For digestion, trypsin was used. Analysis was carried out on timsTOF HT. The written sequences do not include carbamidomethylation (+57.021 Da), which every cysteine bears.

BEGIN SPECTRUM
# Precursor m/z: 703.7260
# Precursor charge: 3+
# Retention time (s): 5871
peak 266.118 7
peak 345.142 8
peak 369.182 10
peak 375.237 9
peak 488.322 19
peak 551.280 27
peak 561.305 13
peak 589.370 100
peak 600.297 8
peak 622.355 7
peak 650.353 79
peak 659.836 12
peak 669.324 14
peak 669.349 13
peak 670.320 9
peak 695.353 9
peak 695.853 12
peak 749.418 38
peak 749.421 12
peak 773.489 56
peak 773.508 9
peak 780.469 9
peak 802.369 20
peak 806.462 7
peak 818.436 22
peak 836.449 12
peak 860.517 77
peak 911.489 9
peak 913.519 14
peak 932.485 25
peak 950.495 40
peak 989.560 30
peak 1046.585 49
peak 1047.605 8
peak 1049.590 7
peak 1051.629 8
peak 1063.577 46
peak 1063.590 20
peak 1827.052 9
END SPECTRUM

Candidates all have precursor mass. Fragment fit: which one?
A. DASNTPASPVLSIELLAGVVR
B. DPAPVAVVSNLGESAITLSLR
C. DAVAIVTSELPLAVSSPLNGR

B, peptide DPAPVAVVSNLGESAITLSLR.

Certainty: 99%
Interpreted peaks:
375.237 → y3
488.322 → y4
589.370 → y5
773.489 → y7
860.517 → y8
989.560 → y9
1046.585 → y10
913.519 → y18++
551.280 → b6
650.353 → b7
749.418 → b8
836.449 → b9
950.495 → b10
1063.577 → b11
806.462 → y16-H2O++
266.118 → b3-H2O
818.436 → b9-H2O
932.485 → b10-H2O
622.355 → a7
345.142 → int. GESA